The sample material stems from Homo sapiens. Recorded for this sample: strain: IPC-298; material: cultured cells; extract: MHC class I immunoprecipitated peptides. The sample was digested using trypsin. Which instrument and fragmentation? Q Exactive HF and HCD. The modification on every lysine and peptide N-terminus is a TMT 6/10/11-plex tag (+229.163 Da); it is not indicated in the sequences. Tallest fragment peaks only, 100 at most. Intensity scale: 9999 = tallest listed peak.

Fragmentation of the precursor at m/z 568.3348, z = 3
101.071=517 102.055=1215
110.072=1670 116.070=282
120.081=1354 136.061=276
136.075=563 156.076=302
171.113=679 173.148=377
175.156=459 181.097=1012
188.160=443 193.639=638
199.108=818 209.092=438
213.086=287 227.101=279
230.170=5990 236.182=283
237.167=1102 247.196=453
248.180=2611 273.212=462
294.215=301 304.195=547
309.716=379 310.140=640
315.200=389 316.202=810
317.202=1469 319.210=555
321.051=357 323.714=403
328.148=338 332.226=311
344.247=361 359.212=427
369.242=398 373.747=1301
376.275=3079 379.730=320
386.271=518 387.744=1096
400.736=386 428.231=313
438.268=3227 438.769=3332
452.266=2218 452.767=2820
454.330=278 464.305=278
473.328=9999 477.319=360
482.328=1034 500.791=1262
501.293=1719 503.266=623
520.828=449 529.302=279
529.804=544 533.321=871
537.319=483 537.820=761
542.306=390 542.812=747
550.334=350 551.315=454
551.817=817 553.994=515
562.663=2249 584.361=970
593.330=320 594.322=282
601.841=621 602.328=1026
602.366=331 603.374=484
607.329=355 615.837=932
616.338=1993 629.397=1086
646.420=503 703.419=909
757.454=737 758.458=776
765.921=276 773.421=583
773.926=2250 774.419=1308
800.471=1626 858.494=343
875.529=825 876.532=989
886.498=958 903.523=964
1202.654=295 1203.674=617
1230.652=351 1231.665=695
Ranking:
1) RIFQEPTEPK	99%
Chemical formula: C72[13C]8H129N17[15N]2O21 | Error: +0.4 ppm | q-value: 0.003 | Species: Homo sapiens
Peak assignments: y1+ at 376.275 | y2+ at 473.328 | y2++ at 237.167 | y3+ at 602.366 | y4+ at 703.419 | y5+ at 800.471 | y5++ at 400.736 | b1+ at 386.271 | b1++ at 193.639 | b3+ at 646.420 | b3++ at 323.714 | b4++ at 387.744 | b5+ at 903.523 | b5++ at 452.266 | b6++ at 500.791 | b7++ at 551.315 | b8++ at 615.837 | y3-H2O+ at 584.361 | b2-NH3+ at 482.328 | b3-NH3+ at 629.397 | b3-NH3++ at 315.200 | b4-NH3+ at 757.454 | b5-NH3+ at 886.498 | b7-H2O++ at 542.306 | b8-NH3++ at 607.329 | a5+ at 875.529 | prec-NH3+++ at 562.663 | internal-EPT-H2O at 310.140 | internal-EPT at 328.148 | immonium Q at 101.071 | immonium E at 102.055 | immonium F at 120.081 | cleaved tag at 230.170